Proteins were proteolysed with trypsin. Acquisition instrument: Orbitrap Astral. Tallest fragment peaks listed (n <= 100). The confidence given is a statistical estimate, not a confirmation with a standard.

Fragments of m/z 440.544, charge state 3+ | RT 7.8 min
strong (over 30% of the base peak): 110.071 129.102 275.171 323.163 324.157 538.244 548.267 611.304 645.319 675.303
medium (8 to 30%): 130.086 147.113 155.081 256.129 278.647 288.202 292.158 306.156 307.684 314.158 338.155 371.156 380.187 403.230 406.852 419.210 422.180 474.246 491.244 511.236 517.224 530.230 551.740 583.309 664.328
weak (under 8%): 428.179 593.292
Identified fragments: imm. H (110.07); y1-H2O (129.10); y1-NH3 (130.09); y1 (147.11); int(PG) (155.08); int(PGT) (256.13); y3 (275.17); int(AHP) (306.16); y7-H2O++ (314.16); y7++ (323.16); b5++ (338.16); int(PGTD) (371.16); precursor-CH4SO+++ (419.21); int(PGTDG) (428.18); b4-CH4SO (474.25); y5 (491.24); b4 (538.24); y6 (548.27); b10++ (551.74); b5-CH4SO (611.30); y7 (645.32); b5 (675.30)
Candidate: M[Oxidation]RYAHPGTDGAK, probability 99%
Intensity explained: 76%; Backbone bonds with an ion: 7 of 11; Measured neutral mass: 1318.610 Da